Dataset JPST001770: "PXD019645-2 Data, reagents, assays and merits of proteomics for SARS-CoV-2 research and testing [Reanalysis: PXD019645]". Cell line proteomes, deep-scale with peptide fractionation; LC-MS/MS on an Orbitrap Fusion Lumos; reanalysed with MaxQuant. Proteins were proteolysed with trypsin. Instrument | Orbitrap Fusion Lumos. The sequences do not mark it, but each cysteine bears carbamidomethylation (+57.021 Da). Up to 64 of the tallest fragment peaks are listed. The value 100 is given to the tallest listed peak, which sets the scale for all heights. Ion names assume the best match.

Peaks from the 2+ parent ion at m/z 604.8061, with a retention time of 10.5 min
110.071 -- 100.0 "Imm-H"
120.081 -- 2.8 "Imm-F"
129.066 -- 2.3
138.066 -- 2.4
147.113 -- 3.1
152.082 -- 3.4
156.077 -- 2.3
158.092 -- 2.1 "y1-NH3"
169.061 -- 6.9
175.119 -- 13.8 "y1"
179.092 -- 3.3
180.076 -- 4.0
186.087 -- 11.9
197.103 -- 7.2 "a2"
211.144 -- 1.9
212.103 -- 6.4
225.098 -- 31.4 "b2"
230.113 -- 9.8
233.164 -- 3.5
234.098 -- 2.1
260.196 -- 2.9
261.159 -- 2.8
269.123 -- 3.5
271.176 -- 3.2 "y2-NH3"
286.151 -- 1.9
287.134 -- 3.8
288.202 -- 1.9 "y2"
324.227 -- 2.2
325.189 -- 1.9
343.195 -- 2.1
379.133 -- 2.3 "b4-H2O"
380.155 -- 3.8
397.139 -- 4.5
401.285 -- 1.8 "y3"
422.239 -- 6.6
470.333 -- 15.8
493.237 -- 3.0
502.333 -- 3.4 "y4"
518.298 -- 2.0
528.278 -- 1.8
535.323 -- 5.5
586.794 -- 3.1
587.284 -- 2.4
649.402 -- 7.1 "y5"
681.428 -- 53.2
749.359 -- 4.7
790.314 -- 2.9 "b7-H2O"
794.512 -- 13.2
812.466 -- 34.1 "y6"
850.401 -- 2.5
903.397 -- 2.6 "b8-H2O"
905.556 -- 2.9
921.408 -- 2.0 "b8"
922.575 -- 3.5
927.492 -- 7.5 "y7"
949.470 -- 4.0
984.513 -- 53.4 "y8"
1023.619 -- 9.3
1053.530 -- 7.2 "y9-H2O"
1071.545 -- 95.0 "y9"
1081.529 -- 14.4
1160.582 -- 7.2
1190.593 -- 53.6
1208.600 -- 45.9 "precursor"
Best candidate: HSGDYFTLLR
ID confidence: 99%
Other contenders: nothing close
Modifications: none
Elemental formula: C55H81N15O16
Calculated monoisotopic mass: 1207.5986 Da
Precursor error: -0.8 ppm
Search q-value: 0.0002
Precursor neutral mass: 1207.598 Da
Order not fixed by the main ion series: none